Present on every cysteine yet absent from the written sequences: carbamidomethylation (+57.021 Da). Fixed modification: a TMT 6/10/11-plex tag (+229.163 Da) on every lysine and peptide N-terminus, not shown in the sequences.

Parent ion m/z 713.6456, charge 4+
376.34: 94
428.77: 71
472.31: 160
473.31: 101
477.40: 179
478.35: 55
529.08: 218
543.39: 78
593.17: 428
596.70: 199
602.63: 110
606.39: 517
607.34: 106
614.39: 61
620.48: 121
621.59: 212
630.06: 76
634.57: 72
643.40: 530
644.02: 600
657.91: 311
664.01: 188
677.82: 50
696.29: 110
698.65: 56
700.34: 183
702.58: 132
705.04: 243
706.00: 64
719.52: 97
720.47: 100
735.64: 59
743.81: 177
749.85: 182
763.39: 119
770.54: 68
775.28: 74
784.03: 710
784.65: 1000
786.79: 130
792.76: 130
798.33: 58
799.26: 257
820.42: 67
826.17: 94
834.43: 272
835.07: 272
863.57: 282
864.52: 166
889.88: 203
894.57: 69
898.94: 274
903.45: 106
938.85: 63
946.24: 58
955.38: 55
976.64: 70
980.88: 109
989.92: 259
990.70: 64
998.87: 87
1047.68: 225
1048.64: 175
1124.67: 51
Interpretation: LT(+27.99)LYDIAHTPGVAADLSHIETK [medium]
Measured neutral mass: 2850.553 Da
Peaks accounted for:
- 376.34: y1+
- 428.77: y5++
- 472.31: b2+
- 477.40: y2+
- 478.35: y2+ isotope
- 529.08: y7++
- 593.17: b8++
- 602.63: y15+++
- 606.39: y3+
- 607.34: y3+ isotope
- 643.40: b9++
- 664.01: y17+++
- 719.52: y4+
- 720.47: b11++ or a4+
- 735.64: y12++
- 784.03: y13++
- 792.76: b20+++
- 834.43: y14++
- 863.57: b5+
- 864.52: b5+ isotope
- 898.94: b15++
- 903.45: y15++
- 938.85: y16++
- 946.24: b16-H2O++
- 955.38: b16++
- 976.64: b6+
- 998.87: b17++
- 1047.68: b7+
- 1048.64: b7+ isotope

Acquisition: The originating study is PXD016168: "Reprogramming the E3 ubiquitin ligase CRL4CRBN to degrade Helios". The sample material stems from Homo sapiens. The study develops small-molecule molecular glues that reprogram the CRL4-CRBN E3 ligase to degrade the Treg transcription factor Helios. Global proteomics in Jurkat cells treated with DMSO (triplicate) or 1 µM of compound ALV1 or ALV2 for 4 hours assesses degradation selectivity, with all conditions multiplexed in one TMT 11-plex pool analysed as 24 fractions. Proteolysis was carried out with trypsin. The peptide ions were fragmented by CID; the mass spectrometer was Orbitrap Fusion Lumos. Expect fragment mass errors of up to 0.5 m/z.